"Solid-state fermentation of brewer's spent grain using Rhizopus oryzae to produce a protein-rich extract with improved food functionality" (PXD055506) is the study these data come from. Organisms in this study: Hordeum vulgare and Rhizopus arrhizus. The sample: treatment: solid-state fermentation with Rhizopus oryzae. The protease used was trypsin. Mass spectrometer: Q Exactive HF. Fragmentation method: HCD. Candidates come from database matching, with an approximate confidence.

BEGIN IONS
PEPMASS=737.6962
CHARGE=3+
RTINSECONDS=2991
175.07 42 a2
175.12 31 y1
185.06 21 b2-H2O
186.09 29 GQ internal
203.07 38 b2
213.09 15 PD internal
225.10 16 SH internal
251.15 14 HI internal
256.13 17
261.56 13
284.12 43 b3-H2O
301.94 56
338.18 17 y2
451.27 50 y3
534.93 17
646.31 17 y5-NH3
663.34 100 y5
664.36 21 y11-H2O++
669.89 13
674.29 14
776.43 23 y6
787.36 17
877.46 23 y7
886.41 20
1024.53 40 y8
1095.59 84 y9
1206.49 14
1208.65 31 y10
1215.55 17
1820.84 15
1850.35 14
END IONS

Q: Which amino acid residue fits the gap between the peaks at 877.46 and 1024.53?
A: The separation is 147.07, consistent with phenylalanine (F) at residue mass 147.07.

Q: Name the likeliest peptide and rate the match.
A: DSVGQYESHIAFTLPDLYR
Certainty: secure, 99%
Other candidates: -

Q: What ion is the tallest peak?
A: m/z 663.34 is identified as y5, representing the last 5 residues (PDLYR), charge 1+.

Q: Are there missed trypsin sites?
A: Zero missed sites.

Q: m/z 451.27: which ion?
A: The ion y3 gives the peak at m/z 451.27; it corresponds to the last 3 residues (LYR), charge 1+.